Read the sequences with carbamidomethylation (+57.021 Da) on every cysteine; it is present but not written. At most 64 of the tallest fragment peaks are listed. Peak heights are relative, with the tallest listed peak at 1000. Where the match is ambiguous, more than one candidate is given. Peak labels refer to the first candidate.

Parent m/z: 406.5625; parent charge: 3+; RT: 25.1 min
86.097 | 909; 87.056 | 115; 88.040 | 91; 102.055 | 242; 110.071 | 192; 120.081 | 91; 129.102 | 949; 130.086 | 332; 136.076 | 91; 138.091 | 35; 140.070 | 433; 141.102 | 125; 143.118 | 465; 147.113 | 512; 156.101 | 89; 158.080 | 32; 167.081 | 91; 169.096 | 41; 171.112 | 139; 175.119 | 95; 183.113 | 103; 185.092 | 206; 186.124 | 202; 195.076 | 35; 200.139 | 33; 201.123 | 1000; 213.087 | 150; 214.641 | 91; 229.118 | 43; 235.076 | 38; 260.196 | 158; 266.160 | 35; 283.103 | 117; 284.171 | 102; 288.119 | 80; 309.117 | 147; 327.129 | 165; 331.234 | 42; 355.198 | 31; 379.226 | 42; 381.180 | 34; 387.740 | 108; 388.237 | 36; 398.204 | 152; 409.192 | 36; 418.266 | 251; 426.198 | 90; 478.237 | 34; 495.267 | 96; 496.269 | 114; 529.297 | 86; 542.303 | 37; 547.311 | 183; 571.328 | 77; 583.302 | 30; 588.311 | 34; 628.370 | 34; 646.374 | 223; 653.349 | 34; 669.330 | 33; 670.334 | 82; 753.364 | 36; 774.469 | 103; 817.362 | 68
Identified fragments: 147.113 y1 +K | 260.196 y2 +I | 331.234 y3 +A | 418.266 y4 +S | 547.311 y5 +E | 646.374 y6 +V | 774.469 y7 +K | 387.740 y7^2 | 129.102 y1-H2O | 130.086 y1-NH3 | 201.123 y4-NH3^2 | 529.297 y5-H2O | 628.370 y6-H2O | 379.226 y7-NH3^2 | 213.087 b2-H2O | 327.129 b3-H2O | 426.198 b4-H2O | 102.055 a1 | 229.118 internal VE | 288.119 internal ESA | 86.097 Imm-L/I | 87.056 Imm-N
Top candidate: ETNVKVESAIK, 50%; or ETNVKVESALK, 50%

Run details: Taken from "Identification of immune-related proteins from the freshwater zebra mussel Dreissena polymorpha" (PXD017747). Species sampled: Dreissena polymorpha. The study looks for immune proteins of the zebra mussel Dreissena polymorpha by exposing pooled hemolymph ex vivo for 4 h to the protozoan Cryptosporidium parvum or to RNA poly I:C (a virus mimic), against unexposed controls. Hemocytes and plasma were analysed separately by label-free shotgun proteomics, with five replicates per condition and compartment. Protease used: trypsin. Measured on Q Exactive HF.